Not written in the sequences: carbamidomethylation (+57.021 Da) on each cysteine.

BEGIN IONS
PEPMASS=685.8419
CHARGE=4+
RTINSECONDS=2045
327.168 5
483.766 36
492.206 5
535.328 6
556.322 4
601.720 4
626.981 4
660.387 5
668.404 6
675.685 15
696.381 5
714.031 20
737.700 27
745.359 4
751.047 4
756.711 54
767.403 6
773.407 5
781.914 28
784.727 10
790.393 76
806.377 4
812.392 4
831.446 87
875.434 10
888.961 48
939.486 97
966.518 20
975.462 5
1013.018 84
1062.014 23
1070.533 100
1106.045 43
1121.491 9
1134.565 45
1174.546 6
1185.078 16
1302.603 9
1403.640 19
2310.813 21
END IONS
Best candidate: GSNITGADFTDVPLRDDQRVYLCK (confidence 0.90)
Chemical formula: C117H186N34O40S
Precursor error: +3.6 ppm
Share of listed intensity explained: 84%
Backbone bonds with an ion: 10 of 23
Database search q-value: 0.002
Measured neutral mass: 2739.338 Da
Residues the ladder does not order: G1-I4, P13-D17, Q18-K24
Peak assignments: 1070.533: y17(2+) | 939.486: y15(2+) | 831.446: y13(2+) | 1013.018: y16(2+) | 790.393: y20(3+) | 756.711: y19(3+) | 888.961: y14(2+) | 1134.565: y19(2+) | 1106.045: y18(2+) | 483.766: y7(2+) | 781.914: y12(2+) | 737.700: y18(3+) | 1062.014: y17-NH3(2+) | 966.518: y7 | 714.031: y17(3+) | 1185.078: y20(2+) | 675.685: y16(3+) | 773.407: y12-NH3(2+)

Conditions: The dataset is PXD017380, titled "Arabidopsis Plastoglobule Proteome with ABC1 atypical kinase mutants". The sample was obtained from Arabidopsis thaliana. Sample conditions: strain: Col-0; time: 2.5 weeks growth; medium: soil, 16 hour photoperiod. The proteins had been digested by trypsin. Instrument = Q Exactive.